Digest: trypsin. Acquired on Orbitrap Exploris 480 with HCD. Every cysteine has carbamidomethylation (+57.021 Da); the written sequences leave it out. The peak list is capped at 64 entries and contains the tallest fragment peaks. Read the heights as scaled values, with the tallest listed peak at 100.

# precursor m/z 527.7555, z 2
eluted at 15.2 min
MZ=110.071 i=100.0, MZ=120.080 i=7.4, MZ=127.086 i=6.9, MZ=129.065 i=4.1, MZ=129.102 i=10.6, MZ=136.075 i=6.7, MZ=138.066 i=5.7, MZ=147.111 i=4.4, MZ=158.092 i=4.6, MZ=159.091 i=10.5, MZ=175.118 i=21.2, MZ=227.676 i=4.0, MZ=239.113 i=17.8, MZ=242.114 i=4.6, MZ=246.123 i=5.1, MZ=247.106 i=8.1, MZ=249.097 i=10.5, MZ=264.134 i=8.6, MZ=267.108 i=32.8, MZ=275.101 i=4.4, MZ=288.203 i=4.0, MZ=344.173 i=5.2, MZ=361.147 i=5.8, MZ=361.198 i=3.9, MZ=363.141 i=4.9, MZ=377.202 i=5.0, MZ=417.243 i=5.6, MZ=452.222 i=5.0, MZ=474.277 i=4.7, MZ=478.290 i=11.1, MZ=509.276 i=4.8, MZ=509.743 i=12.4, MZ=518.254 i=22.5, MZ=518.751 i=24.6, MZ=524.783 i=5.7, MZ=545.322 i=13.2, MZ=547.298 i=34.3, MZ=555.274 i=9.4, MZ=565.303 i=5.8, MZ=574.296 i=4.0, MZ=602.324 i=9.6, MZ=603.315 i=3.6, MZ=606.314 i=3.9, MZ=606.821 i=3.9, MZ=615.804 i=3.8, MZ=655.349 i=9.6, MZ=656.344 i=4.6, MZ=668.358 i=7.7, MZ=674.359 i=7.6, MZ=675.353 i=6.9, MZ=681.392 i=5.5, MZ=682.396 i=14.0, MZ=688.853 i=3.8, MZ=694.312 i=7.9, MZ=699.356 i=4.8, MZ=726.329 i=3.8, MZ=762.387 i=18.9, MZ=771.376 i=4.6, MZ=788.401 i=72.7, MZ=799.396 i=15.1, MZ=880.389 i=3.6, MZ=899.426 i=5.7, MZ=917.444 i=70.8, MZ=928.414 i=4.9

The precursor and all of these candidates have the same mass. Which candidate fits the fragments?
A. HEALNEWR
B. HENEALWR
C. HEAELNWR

Pick B, HENEALWR. b and y ions that find a matching peak: 7 for A, 10 for B and 7 for C.

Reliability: very strong
What each peak is:
* 110.071 = imm. H
* 158.092 = y_1-NH3
* 159.091 = imm. W
* 175.118 = y_1
* 239.113 = a_2
* 249.097 = b_2-H2O
* 267.108 = b_2
* 344.173 = y_2-NH3
* 361.198 = y_2
* 363.141 = b_3-H2O
* 474.277 = y_3
* 518.751 = precursor-H2O++
* 545.322 = y_4
* 656.344 = y_5-H2O
* 674.359 = y_5
* 694.312 = b_6
* 771.376 = y_6-NH3
* 788.401 = y_6
* 880.389 = b_7
* 899.426 = y_7-H2O
* 917.444 = y_7